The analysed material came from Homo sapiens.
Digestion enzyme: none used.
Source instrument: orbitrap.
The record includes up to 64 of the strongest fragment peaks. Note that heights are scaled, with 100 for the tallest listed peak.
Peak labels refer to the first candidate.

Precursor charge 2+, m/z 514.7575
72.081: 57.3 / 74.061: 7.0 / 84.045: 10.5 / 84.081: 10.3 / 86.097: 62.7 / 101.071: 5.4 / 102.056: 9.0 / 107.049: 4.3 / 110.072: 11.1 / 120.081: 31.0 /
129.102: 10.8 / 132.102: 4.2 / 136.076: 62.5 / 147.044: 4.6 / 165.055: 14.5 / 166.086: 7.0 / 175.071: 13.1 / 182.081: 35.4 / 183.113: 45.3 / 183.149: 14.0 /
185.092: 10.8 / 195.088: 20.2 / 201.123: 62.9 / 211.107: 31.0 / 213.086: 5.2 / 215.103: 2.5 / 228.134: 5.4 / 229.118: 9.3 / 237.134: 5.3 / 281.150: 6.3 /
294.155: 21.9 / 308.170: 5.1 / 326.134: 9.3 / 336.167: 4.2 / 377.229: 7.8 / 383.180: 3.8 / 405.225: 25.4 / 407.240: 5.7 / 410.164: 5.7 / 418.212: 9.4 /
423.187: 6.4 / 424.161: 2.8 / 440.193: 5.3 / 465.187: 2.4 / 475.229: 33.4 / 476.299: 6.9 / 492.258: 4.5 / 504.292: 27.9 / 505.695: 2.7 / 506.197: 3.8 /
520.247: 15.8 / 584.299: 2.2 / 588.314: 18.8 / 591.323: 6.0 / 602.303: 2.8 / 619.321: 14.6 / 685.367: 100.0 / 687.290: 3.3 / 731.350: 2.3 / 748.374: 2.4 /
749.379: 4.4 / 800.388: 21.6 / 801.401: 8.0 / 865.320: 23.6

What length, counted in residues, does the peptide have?
Peptide length = 9 residues.

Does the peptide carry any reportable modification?
No, none.

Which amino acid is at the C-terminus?
Tyrosine, written Y.

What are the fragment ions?
- 685.367: y6
- 201.123: a2
- 86.097: imm(L/I)
- 136.076: imm(Y)
- 72.081: imm(V)
- 182.081: y1
- 475.229: y4
- 211.107: b2-H2O
- 504.292: internal-PIGHV
- 405.225: internal-PIGH
- 294.155: internal-GHV
- 800.388: y7
- 195.088: internal-GH
- 588.314: y5
- 110.072: imm(H)
- 185.092: internal-DP-CO
- 84.045: imm(E-H2O)
- 418.212: y3
- 229.118: b2
- 326.134: b3-H2O
- 102.056: a1
- 423.187: b4-H2O
- 281.150: y2
- 407.240: internal-IGHV
- 237.134: internal-HV
- 213.086: internal-DP
- 308.170: internal-IGH
- 215.103: internal-VD

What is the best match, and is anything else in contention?
EVDPIGHVY
Conf.: 0.99
Lower-ranked matches: none

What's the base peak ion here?
m/z 685.367 is assigned as y6, that is, the last 6 residues (PIGHVY), charge 1+.

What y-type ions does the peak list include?
y1, y2, y3, y4, y5, y6 and y7.

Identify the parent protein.
Melanoma-associated antigen 6 (MAGEA6, P43360), residues 168 to 176.

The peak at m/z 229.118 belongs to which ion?
For m/z 229.118, the assignment is b2: the first 2 residues (EV), charge 1+.